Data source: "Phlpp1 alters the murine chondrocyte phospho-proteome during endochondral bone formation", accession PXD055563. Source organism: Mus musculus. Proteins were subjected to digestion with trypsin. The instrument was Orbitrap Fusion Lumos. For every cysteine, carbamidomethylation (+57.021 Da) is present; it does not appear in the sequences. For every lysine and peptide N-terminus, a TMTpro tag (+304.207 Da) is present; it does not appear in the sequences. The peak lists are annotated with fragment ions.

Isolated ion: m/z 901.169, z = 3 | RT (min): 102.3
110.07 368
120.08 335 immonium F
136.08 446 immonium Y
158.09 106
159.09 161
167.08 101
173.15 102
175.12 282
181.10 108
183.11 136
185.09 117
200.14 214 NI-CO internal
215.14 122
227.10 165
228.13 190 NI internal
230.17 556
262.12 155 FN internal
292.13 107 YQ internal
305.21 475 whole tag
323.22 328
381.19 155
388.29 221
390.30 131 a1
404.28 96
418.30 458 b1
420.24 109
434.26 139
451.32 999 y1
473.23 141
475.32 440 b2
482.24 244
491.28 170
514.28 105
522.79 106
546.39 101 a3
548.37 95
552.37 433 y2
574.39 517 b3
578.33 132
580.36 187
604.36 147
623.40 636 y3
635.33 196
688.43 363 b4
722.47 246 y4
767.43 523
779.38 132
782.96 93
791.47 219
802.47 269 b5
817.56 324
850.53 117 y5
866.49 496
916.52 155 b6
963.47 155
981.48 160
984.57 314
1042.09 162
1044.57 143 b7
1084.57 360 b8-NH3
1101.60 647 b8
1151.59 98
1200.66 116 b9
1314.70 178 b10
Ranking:
#1 LGVNNNQGVNIFNYQVATK (prob. 0.99)
PTMs: only the fixed ones | Molecular formula: C108[13C]14H195N29[15N]4O35 | Monoisotopic mass: 2700.4844 Da | Bonds covered: 15 of 18 | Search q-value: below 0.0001 | Protein: Rabankyrin-5 (Ankfy1, Q810B6) | Location: 1070-1088 | Order not shown by the fragments: I11-Y14
Probable co-eluting peptide: DGSASGTTLLEALDCILPPTRPTDKPLR, 4+, precursor 901.50. Ions: y1 175.12, b4 635.33, b6 779.38, y4 817.56, b8 981.48